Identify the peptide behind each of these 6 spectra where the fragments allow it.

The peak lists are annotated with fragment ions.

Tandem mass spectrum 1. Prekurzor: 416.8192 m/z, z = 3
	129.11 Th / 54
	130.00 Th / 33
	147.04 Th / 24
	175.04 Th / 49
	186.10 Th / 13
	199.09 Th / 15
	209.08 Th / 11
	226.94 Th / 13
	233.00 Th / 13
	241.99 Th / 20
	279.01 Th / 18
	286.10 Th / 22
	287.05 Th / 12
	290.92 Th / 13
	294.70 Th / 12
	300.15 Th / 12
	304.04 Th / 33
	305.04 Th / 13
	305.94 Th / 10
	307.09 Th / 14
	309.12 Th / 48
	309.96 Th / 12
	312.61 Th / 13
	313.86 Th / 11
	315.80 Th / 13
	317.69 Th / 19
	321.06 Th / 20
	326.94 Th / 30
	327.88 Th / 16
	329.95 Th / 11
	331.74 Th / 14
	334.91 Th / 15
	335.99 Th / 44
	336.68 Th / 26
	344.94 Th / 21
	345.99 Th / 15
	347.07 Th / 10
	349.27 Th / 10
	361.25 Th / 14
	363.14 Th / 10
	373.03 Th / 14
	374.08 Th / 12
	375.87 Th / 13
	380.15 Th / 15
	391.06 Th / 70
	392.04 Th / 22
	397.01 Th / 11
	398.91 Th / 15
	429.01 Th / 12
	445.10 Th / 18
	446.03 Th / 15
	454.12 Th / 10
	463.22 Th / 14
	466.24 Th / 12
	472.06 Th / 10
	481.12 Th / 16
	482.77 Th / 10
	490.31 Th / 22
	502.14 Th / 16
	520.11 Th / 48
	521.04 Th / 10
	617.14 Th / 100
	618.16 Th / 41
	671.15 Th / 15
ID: no confident match

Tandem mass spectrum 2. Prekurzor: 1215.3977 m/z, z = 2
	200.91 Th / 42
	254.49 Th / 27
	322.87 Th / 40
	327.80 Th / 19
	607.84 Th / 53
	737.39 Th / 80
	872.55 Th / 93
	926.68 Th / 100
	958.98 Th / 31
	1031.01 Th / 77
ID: unidentified

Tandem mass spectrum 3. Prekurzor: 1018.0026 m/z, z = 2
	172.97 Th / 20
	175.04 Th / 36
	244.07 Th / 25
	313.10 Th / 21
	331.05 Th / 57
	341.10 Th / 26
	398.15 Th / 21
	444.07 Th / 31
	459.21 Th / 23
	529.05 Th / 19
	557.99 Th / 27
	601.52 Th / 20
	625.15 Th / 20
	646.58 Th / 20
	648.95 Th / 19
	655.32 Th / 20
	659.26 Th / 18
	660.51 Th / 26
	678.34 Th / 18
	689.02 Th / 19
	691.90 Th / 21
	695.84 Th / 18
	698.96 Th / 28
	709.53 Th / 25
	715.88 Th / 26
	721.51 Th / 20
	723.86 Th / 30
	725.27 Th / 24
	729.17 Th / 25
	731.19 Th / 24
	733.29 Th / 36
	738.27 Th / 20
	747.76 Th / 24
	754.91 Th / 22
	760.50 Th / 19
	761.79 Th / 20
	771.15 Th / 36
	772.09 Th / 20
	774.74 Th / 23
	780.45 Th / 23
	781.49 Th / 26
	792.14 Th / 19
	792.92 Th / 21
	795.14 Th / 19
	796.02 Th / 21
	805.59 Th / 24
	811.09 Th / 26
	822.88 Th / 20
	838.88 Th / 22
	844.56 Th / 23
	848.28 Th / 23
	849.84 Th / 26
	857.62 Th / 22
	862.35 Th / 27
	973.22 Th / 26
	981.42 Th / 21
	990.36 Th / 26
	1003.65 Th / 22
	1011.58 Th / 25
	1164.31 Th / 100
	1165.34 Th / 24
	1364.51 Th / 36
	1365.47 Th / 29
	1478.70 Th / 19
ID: unassigned

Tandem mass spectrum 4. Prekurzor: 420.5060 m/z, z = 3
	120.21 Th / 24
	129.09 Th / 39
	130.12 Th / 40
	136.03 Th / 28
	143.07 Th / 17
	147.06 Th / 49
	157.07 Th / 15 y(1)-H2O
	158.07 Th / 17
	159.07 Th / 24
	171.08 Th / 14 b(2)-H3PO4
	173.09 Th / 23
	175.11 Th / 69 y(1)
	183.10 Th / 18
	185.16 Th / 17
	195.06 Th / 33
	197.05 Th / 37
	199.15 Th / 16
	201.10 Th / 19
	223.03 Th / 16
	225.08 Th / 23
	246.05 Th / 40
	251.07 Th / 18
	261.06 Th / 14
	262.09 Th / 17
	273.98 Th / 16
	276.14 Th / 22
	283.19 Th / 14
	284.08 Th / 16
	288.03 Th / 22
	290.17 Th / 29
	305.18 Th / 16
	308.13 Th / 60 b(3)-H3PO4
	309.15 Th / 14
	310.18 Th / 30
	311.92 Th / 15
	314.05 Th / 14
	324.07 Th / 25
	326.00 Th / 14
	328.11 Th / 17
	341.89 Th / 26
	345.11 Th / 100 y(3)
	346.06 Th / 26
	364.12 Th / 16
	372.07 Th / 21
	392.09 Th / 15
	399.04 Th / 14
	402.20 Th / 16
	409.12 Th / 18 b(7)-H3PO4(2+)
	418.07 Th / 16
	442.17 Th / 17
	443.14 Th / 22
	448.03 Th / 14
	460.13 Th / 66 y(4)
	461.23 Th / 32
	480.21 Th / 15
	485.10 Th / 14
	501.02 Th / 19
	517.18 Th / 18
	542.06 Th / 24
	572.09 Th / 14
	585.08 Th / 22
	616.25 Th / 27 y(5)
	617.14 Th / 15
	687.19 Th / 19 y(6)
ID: ST(+79.97)HS(+79.97)ARDIGR [55%] / S(+79.97)THS(+79.97)ARDIGR [25%] / S(+79.97)T(+79.97)HSARDIGR [15%]
Same sequence; the site is what is uncertain.

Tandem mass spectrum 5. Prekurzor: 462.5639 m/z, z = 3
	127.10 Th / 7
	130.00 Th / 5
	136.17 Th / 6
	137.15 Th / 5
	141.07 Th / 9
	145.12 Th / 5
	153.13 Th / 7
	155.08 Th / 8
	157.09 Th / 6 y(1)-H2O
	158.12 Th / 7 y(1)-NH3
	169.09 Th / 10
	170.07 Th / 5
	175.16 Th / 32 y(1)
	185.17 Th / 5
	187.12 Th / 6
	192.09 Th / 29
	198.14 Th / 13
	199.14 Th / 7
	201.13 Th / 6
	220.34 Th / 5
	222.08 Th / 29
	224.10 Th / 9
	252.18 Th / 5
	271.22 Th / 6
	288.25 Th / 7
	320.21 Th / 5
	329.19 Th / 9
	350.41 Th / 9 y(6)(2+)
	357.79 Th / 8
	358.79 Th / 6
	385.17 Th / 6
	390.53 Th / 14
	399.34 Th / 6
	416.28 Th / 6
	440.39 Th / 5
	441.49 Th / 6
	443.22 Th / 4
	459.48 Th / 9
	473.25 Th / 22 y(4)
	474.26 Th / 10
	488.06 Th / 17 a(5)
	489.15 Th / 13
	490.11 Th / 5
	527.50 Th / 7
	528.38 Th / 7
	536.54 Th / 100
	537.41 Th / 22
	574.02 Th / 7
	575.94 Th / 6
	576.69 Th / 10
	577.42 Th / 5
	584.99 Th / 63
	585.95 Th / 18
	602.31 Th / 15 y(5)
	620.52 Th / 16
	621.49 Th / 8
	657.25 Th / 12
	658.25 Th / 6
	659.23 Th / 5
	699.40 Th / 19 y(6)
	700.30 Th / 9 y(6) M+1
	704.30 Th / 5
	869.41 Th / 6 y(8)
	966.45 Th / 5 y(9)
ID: HGS(+79.97)GPAVPEKAVR with an M+1 precursor [99%]

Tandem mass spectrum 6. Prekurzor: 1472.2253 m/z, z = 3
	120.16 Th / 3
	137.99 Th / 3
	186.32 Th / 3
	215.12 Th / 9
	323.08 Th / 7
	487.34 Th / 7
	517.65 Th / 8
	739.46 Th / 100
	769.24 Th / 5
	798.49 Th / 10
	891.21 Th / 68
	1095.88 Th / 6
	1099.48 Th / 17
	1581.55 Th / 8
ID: no confident match

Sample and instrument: The sample analysed here came from Mus musculus. Spectrometer: Orbitrap Fusion Lumos. The fragment scans are low resolution (about ±0.5 m/z).